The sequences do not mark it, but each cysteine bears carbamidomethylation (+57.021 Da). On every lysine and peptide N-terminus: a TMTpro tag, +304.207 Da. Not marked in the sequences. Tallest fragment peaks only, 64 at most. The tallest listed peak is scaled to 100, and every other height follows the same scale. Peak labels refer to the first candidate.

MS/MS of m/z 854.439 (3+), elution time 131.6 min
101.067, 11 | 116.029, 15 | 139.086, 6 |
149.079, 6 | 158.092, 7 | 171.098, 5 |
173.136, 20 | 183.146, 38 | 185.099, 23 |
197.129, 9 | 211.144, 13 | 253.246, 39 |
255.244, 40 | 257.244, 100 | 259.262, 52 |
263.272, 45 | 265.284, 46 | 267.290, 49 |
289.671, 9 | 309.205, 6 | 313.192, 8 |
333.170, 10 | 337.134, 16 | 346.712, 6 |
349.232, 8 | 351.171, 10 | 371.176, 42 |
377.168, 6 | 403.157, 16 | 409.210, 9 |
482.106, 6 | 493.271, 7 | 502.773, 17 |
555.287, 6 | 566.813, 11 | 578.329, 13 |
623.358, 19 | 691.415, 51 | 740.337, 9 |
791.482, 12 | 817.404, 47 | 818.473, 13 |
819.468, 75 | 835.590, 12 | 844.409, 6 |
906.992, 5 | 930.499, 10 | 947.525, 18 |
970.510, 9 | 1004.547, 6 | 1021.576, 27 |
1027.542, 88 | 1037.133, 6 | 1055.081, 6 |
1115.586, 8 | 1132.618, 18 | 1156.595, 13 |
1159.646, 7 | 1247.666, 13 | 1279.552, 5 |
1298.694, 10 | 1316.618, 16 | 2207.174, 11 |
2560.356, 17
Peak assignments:
mz,ion
817.404,y7
409.210,y7(2+)
930.499,y8
1027.542,y9
1156.595,y10
1316.618,y11
578.329,b2
691.415,b3
819.468,b4
947.525,b5
1004.547,b6
1132.618,b7
158.092,y1-NH3
1115.586,b7-NH3
791.482,a4
Call: LCLQQGQLCEPLPSLEESR (confidence 99%)
Modified residues: only the fixed ones | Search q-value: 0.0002 | Observed mass: 2560.295 Da | Order not shown by the fragments: L1-C2, P13-R19

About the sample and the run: The sample was prepared from Cricetulus griseus. Sample details: run type: fraction series; strain: CHO-K1 GS; material: cells; extract: tryptic peptides, high pH reversed-phase fraction; fraction: fraction 2. The protease used was trypsin. Instrument: timsTOF Pro.